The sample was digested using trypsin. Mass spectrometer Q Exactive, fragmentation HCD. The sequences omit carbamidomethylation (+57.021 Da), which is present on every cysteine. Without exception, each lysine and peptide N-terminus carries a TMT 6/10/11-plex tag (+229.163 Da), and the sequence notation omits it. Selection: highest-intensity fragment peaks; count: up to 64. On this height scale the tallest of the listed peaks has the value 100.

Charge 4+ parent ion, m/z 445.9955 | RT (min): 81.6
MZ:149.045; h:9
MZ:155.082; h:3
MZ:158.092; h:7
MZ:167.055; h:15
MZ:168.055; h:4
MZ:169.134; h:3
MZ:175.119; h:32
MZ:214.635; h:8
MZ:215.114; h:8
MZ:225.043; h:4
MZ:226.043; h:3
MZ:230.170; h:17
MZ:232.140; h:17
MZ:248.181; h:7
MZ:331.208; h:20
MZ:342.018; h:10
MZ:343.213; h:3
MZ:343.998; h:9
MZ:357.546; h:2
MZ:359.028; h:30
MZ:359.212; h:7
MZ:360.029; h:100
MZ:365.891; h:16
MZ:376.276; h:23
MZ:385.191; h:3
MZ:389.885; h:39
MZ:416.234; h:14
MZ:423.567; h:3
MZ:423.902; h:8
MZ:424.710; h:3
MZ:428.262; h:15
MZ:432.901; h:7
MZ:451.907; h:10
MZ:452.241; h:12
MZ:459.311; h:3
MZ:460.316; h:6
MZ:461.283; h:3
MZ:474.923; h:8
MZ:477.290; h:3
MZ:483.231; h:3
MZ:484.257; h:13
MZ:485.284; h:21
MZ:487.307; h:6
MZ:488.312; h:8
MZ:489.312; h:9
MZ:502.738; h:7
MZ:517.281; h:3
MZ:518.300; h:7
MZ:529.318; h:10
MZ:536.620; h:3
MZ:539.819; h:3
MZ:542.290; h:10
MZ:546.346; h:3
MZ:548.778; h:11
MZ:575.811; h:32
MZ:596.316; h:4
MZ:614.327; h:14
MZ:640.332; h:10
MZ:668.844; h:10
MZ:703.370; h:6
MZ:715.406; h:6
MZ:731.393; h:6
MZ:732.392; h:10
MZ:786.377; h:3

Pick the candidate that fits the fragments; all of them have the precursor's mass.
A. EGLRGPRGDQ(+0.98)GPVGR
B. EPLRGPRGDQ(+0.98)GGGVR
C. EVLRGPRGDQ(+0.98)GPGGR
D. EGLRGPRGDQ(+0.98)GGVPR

A
The number of matched b and y ions is 19 for A, 5 for B, 5 for C and 15 for D.

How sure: near certain
Annotated peaks: 175.119 (y1 +R), 232.140 (y2 +G), 331.208 (y3 +V), 428.262 (y4 +P), 214.635 (y4^2), 485.284 (y5 +G), 614.327 (y6 +Q(+0.98)), 786.377 (y8 +GD), 548.778 (y11^2 +GPR), 474.923 (y14^3 +GLR), 359.212 (b1 +E), 416.234 (b2 +G), 529.318 (b3 +L), 343.213 (b4^2 +R), 389.885 (b9^3), 432.901 (b10^3 +Q(+0.98)), 451.907 (b11^3 +G), 484.257 (b12^3 +P), 517.281 (b13^3 +V), 158.092 (y1-NH3), 215.114 (y2-NH3), 703.370 (y14-NH3^2), 518.300 (b8-NH3^2), 575.811 (b9-NH3^2), 640.332 (b10-NH3^2), 668.844 (b11-NH3^2), 155.082 (internal GP), 230.170 (whole tag), 452.241 (b11^3 13C)